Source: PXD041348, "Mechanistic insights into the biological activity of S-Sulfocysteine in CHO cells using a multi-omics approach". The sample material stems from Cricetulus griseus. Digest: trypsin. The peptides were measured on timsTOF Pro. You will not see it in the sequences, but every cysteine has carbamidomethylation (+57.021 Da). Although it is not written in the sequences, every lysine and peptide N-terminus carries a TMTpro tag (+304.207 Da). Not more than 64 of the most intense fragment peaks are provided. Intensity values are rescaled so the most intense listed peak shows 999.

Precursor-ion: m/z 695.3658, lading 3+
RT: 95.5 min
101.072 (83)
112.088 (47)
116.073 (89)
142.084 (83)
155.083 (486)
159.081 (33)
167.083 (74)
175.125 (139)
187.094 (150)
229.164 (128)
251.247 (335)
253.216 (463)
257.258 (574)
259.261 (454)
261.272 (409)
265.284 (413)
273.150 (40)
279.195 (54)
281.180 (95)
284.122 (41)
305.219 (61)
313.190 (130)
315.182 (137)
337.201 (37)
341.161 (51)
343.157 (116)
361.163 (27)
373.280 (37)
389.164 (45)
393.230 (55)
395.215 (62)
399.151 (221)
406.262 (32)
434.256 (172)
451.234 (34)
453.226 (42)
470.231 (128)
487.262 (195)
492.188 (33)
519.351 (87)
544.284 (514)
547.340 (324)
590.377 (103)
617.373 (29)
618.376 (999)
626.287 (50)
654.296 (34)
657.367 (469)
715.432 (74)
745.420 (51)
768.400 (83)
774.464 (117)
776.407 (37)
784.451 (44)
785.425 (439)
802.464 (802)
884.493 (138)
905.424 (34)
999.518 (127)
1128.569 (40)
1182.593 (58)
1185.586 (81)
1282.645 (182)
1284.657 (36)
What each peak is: {"101.072": "imm(Q)", "112.088": "imm(R-NH3)", "155.083": "PG internal", "187.094": "y3-NH3(2+)", "284.122": "PGE internal", "399.151": "PGED internal", "406.262": "a1", "434.256": "b1", "470.231": "y4-NH3", "487.262": "y4", "519.351": "a2", "544.284": "y5", "547.340": "b2", "590.377": "a3", "618.376": "b3", "657.367": "y6", "715.432": "b4", "768.400": "y7-NH3", "774.464": "a5", "784.451": "b5-H2O", "785.425": "y7", "802.464": "b5", "884.493": "y8", "999.518": "y9", "1128.569": "y10", "1182.593": "b9-H2O", "1185.586": "y11", "1282.645": "y12"}
Peptide call: ELAPSPGEDVQLGPQSR
Match probability: 0.99
Mods: only the fixed ones
Monoisotopic mass: 2083.0870 Da
Explained intensity: 58%
Bonds covered: 13 of 16
Neutral mass: 2083.076 Da